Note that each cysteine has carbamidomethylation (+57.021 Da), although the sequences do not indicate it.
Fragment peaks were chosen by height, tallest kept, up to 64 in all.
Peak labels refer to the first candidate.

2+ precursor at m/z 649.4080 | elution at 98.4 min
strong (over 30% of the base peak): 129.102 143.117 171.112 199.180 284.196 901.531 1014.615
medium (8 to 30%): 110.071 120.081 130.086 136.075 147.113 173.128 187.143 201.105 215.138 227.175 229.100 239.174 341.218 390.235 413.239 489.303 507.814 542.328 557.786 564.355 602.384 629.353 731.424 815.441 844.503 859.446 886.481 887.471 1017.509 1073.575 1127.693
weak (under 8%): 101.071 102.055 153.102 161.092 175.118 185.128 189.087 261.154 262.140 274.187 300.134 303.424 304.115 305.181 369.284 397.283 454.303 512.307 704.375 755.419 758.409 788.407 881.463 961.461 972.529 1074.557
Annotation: y(8) 901.531 | b(3) 284.196 | y(9) 1014.615 | b(2) 171.112 | y(1)-H2O 129.102 | a(2) 143.117 | internal LL-CO 199.180 | y(6) 731.424 | y(9)^2 507.814 | y(1) 147.113 | y(3) 390.235 | internal LL 227.175 | y(10)^2 564.355 | y(7) 844.503 | y(4) 489.303 | internal IGIE 413.239 | y(1)-NH3 130.086 | y(5) 602.384 | y(10) 1127.693 | y(2) 262.140 | b(2)-H2O 153.102 | imm(E) 102.055 | a(4) 369.284 | b(5) 454.303 | b(4) 397.283
First choice: GLLIGIELVKDK, near certain
PTMs: none
Elemental formula: C60H108N14O17
Calculated monoisotopic mass: 1296.8017 Da
Precursor mass error: -0.2 ppm
Intensity explained: 60%
Cleavages seen: 10 of 11
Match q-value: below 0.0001
Protein's organism: Bacillus atrophaeus
Observed mass: 1296.801 Da
Looks chimeric with: IAPMAWSPLAGGK (2+), giving b(2) 185.128 | y(3) 261.154 | y(6) 542.328 | y(8) 815.441 | y(9) 886.481

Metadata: The material is from Bacillus atrophaeus ATCC 9372. Recorded for this sample: strain: ATCC 9372; material: spores; extract: SDS-PAGE single band, trypsin digest. Proteolytic enzyme: trypsin. For these measurements the instrument was Q Exactive HF.